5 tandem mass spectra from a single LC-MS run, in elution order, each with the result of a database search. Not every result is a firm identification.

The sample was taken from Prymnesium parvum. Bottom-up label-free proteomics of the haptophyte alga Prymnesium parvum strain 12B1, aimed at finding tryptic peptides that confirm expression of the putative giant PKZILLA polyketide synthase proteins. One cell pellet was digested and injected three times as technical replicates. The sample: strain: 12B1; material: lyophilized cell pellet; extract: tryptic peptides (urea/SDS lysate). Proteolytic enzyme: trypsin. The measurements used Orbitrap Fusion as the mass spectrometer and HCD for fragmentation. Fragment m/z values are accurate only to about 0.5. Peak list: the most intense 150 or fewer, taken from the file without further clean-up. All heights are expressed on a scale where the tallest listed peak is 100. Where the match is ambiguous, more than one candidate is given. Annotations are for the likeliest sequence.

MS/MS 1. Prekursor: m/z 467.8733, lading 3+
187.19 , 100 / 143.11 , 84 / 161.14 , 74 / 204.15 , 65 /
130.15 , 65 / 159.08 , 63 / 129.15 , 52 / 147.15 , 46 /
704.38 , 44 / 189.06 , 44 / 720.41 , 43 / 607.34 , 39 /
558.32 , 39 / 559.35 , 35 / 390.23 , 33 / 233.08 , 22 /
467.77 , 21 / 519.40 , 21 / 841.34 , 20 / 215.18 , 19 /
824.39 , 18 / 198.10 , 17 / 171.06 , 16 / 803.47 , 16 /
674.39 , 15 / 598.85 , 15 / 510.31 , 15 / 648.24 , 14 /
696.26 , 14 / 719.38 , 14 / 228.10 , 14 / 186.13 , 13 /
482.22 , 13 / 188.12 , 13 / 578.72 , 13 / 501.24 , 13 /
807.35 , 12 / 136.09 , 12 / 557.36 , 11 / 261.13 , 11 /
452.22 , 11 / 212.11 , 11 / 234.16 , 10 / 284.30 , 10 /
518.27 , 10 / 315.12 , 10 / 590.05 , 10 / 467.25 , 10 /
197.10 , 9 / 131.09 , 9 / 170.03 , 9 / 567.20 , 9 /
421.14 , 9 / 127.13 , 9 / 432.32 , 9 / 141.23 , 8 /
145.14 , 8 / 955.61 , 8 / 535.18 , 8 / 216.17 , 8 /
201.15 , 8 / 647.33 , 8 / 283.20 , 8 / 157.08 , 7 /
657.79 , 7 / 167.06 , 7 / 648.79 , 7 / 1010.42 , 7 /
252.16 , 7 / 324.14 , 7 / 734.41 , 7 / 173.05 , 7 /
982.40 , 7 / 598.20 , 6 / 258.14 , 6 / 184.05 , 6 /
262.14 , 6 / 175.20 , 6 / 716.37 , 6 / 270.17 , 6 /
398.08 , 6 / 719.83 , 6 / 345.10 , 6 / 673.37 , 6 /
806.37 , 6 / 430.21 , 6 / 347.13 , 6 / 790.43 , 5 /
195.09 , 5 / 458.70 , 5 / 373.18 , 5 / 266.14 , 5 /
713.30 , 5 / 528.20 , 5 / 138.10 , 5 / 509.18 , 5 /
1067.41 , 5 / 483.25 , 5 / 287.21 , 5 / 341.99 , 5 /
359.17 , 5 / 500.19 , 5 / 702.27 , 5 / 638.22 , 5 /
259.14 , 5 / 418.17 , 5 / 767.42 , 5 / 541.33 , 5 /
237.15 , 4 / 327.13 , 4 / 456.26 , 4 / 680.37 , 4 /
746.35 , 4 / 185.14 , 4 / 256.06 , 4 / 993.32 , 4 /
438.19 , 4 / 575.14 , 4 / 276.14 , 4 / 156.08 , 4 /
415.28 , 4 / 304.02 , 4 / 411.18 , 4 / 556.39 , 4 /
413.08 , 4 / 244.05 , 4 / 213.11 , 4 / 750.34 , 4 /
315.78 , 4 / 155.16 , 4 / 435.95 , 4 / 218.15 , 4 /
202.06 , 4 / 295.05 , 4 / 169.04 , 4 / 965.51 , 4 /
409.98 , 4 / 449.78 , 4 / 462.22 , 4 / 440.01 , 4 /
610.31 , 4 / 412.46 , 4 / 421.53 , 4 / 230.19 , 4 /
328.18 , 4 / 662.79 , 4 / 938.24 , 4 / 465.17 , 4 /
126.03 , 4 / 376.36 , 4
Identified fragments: 147.15 is y1 +K | 204.15 is y2 +G | 390.23 is y3 +W | 518.27 is y4 +Q | 647.33 is y5 +E | 704.38 is y6 +G | 841.34 is y7 +H | 421.14 is y7 2+ | 578.72 is y10 2+ +SNN | 607.34 is y11 2+ +G | 189.06 is b2 +ST | 129.15 is y1-H2O | 186.13 is y2-H2O | 501.24 is y4-NH3 | 824.39 is y7-NH3 | 171.06 is b2-H2O | 228.10 is b3-H2O | 315.12 is b4-H2O | 430.21 is b5-NH3 | 161.14 is a2 | 218.15 is a3 | 159.08 is imm. W
Top hit: STGSNNHGEQWGK
Certainty: almost certain, 99%
Also possible: none close

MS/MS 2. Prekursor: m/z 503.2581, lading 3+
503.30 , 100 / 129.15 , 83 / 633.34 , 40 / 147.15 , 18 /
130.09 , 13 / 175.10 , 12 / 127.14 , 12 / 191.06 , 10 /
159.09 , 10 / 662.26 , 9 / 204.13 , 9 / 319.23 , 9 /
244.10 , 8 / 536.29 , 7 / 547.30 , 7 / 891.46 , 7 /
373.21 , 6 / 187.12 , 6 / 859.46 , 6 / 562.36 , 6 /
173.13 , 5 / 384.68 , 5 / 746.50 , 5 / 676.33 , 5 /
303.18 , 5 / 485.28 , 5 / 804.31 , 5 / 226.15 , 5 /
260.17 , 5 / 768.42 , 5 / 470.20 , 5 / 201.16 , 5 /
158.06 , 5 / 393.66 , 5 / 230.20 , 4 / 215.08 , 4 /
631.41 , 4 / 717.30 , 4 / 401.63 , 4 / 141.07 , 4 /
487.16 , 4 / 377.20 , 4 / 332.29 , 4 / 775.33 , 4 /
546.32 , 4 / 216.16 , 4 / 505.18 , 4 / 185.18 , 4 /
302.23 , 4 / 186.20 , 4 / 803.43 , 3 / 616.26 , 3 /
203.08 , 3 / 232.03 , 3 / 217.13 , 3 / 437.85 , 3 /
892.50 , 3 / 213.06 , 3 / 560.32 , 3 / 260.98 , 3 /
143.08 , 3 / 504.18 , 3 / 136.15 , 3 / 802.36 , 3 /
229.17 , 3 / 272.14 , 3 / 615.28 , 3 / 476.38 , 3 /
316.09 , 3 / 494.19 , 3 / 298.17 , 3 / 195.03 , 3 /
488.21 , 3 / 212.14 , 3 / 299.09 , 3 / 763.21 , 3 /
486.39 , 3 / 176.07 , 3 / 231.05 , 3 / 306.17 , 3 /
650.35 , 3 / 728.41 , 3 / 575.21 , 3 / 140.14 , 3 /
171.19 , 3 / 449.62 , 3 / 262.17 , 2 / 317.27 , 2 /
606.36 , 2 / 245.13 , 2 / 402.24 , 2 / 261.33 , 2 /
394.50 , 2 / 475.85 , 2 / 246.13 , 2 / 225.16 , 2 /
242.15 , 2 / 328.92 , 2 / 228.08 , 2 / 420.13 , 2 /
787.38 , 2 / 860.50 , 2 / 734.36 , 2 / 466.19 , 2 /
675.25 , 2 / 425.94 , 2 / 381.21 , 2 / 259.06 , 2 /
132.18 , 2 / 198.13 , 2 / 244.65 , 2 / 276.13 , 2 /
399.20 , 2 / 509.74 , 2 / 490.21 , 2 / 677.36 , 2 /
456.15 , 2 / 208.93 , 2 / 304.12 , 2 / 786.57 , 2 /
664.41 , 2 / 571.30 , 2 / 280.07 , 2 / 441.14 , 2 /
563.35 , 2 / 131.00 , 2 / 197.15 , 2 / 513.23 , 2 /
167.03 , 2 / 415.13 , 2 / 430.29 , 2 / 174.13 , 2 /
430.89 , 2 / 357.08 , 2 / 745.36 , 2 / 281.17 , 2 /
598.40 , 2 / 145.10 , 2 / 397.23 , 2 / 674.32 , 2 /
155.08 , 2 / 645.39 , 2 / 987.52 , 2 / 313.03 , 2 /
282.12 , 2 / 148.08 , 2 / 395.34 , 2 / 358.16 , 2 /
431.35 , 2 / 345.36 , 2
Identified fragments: none made
Top hit: none found

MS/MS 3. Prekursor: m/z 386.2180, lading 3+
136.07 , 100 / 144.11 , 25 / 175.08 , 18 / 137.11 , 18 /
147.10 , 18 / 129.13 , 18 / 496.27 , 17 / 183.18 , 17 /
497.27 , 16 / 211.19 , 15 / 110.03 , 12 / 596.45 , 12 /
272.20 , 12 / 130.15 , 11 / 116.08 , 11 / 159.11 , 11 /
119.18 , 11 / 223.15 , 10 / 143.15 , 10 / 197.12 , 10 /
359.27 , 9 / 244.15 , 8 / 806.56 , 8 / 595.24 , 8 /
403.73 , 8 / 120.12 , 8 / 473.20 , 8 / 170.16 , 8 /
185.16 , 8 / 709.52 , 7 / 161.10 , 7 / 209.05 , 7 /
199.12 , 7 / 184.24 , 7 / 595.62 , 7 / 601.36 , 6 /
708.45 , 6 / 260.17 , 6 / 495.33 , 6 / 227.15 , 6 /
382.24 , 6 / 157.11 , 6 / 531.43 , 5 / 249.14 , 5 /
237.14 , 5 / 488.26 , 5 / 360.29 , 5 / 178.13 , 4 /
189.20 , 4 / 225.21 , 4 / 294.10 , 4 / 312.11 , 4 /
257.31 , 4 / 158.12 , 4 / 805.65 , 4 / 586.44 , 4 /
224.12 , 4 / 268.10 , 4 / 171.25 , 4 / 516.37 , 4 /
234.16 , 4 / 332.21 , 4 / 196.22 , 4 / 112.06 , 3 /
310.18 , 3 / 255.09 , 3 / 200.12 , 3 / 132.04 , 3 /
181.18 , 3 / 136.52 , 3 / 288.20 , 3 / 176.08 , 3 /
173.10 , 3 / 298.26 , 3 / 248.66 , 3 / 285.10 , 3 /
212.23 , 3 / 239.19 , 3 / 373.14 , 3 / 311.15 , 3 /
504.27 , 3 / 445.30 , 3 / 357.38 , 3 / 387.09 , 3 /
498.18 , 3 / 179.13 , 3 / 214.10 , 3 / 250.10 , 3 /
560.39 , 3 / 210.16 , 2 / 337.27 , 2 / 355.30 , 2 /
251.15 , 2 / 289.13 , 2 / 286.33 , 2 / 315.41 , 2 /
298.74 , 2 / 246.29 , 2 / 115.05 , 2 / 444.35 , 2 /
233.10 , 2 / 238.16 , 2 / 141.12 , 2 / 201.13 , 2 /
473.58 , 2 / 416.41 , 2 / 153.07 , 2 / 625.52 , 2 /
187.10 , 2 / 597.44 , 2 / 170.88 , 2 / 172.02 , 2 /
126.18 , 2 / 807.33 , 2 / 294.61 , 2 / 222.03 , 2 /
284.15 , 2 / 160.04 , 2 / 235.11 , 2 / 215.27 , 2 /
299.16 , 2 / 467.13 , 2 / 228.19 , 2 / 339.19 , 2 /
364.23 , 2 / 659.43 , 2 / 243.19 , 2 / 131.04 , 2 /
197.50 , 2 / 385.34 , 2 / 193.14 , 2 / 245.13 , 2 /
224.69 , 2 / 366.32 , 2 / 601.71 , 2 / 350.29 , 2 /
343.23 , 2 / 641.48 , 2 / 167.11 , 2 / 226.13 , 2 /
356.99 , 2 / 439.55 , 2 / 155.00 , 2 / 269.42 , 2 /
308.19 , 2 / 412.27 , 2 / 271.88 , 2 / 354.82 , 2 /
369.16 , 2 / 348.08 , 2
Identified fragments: 175.08 is y1 +R | 288.20 is y2 +L | 359.27 is y3 +A | 496.27 is y4 +H | 595.24 is y5 +V | 708.45 is y6 +L | 403.73 is y7 2+ +P | 223.15 is a2 | 110.03 is imm. H | 136.07 is imm. Y
Top hit: YSTPLVHALR
Certainty: almost certain, 98%
Also possible: none close

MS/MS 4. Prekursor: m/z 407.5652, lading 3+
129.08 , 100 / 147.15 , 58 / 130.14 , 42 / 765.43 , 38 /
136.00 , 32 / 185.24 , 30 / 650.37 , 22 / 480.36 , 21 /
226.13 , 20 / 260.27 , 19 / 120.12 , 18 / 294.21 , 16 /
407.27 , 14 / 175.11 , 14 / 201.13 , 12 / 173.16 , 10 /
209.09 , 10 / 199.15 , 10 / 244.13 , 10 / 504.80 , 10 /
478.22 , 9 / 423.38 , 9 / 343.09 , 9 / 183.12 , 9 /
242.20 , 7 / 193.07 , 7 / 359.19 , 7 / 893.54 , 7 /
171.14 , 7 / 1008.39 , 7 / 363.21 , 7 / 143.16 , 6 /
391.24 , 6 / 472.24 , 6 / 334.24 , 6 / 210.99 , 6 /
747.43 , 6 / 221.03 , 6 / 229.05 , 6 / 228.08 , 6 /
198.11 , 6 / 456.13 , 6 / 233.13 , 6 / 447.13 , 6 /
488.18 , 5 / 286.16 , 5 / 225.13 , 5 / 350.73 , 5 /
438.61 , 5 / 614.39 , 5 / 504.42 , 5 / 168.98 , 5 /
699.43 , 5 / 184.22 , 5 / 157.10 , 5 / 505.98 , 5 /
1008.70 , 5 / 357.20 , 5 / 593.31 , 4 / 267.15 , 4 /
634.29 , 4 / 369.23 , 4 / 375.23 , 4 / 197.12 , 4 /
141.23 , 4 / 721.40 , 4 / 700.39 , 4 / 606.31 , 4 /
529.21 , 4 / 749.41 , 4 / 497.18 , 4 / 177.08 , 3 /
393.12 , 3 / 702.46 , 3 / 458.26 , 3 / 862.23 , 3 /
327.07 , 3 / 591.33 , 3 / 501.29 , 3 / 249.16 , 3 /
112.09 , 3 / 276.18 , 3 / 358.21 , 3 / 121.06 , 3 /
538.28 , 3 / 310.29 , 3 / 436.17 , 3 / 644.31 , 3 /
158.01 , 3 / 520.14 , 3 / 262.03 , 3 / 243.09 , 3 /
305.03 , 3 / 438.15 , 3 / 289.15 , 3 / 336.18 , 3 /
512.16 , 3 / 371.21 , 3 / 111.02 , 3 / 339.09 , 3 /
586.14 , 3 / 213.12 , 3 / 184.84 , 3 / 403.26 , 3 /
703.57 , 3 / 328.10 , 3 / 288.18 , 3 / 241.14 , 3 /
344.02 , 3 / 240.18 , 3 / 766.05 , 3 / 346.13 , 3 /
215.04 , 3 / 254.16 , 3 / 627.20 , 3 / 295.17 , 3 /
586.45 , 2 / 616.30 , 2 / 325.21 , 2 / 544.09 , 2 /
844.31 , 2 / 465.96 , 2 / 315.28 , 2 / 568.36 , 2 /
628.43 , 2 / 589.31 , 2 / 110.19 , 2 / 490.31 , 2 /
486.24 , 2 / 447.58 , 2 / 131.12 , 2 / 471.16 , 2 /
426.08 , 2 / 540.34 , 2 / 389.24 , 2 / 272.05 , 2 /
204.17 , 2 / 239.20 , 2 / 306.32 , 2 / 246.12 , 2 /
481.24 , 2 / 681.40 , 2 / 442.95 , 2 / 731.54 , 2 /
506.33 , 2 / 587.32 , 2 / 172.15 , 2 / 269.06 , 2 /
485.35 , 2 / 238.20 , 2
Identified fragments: 147.15 is y1 +K | 260.27 is y2 +I | 423.38 is y3 +Y | 480.36 is y4 +G | 650.37 is y6 +GL | 765.43 is y7 +D | 893.54 is y8 +K | 504.80 is y9 2+ +D | 213.12 is b2 +VL | 129.08 is y1-H2O | 185.24 is a2 | 136.00 is imm. Y | 481.24 is y4 M+1
Top hit: VLDKDGLGYIK
Certainty: almost certain, 99%
Also possible: none close

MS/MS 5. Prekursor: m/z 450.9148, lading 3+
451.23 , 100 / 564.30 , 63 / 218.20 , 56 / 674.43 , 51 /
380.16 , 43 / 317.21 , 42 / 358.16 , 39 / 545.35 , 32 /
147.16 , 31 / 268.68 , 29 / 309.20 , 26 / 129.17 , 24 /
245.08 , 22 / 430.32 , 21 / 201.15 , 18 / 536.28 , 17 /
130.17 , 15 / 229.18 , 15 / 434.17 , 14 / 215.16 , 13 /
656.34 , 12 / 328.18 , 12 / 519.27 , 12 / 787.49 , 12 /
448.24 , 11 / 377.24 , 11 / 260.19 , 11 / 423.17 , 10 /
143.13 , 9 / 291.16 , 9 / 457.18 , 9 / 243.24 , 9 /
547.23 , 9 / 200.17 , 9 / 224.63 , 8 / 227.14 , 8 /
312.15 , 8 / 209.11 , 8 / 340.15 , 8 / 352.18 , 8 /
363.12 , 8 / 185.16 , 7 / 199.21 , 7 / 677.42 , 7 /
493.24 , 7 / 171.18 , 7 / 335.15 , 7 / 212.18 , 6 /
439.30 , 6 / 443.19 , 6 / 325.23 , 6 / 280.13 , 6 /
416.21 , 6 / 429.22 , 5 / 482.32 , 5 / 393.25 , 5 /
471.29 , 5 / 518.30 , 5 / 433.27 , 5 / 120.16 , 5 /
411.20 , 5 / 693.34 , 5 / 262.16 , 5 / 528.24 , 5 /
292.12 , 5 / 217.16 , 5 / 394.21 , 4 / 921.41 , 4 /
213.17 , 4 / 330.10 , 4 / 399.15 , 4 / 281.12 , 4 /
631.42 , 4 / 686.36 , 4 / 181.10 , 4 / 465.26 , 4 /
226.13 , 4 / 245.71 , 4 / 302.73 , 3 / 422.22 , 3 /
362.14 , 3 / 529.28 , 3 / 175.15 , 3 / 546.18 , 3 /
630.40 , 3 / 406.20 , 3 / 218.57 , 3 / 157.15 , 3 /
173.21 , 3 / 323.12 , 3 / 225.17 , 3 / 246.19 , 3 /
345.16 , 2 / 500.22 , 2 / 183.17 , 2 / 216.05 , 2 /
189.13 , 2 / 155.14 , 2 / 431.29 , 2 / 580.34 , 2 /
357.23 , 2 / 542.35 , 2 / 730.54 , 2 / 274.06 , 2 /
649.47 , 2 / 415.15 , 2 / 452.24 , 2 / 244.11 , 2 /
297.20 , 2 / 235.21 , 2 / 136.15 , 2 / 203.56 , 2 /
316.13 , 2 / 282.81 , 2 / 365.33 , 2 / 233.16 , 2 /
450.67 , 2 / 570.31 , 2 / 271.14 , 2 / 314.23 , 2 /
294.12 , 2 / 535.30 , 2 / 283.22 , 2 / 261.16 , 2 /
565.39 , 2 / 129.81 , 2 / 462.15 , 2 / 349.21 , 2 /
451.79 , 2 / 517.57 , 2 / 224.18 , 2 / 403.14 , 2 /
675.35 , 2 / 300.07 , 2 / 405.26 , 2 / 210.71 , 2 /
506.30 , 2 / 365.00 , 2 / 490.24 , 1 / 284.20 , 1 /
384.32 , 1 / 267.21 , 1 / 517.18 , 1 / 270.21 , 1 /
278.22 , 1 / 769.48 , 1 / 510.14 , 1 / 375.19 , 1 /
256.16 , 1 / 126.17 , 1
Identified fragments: 147.16 is y1 +K | 218.20 is y2 +A | 317.21 is y3 +V | 430.32 is y4 +I | 545.35 is y5 +D | 674.43 is y6 +E | 787.49 is y7 +L | 309.20 is b3 +GNH | 380.16 is b4 +A | 564.30 is b6 +AI | 677.42 is b7 +L | 921.41 is b9 +ED | 129.17 is y1-H2O | 200.17 is y2-H2O | 201.15 is y2-NH3 | 291.16 is b3-H2O | 434.17 is b5-NH3 | 352.18 is a4 | 431.29 is y4 M+1 | 546.18 is y5 M+1 | 565.39 is b6 M+1 | 675.35 is y6 M+1
Top hit: GNHAAILEDIVAK
Certainty: almost certain, 99%
Also possible: none close